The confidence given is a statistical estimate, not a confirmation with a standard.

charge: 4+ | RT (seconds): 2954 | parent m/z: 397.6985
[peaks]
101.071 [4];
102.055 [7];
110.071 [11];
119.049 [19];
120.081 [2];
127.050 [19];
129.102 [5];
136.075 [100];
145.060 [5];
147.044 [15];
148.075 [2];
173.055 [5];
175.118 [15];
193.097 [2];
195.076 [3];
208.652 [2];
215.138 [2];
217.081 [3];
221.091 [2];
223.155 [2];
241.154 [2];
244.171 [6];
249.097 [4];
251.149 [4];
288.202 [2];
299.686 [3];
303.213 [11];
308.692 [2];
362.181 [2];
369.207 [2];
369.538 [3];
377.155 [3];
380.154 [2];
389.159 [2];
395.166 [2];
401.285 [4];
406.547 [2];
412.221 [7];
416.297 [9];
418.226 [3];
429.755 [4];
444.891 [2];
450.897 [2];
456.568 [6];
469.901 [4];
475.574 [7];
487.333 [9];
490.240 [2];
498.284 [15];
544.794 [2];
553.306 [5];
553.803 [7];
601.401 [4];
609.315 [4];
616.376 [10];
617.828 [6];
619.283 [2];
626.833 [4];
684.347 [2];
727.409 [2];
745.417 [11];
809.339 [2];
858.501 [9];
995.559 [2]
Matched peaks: 101.071 [Q immonium]; 102.055 [E immonium]; 110.071 [H immonium]; 136.075 [Y immonium]; 145.060 [int. GD-CO]; 173.055 [int. GD]; 175.118 [y1+]; 193.097 [a2+]; 208.652 [y3++]; 221.091 [b2+]; 223.155 [int. HL-CO]; 244.171 [y4++]; 251.149 [int. HL]; 299.686 [y5-H2O++]; 303.213 [y2+]; 308.692 [y5++]; 377.155 [int. EQH-H2O]; 395.166 [int. EQH]; 416.297 [y3+]; 418.226 [y10+++]; 429.755 [y7++]; 456.568 [y11+++]; 475.574 [y12+++]; 487.333 [y4+]; 498.284 [y8++]; 553.306 [y9-H2O++]; 553.803 [y9-NH3++]; 616.376 [y5+]; 617.828 [y10-H2O++]; 626.833 [y10++]; 684.347 [y11++]; 727.409 [y6-H2O+]; 745.417 [y6+]; 858.501 [y7+]; 995.559 [y8+]
Likeliest peptide: YGDEQHLEEALKR, 99%
Molecular formula: C68H106N20O24; Intensity explained: 70%; Bonds covered: 11 of 12; Measured neutral mass: 1586.765 Da; Order not fixed by the main ion series: E4-Q5

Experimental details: Conditions of this sample: organism: Arabidopsis thaliana; strain: Col-0; material: purified chloroplasts from rosette leaves; time: about 9 weeks after sowing; medium: potting mix, short day (10 h light); extract: PreOmics iST lysis, S-trap tryptic digest. Proteins were cut into peptides with trypsin. Fragment spectra were generated by HCD and measured on Q Exactive HF.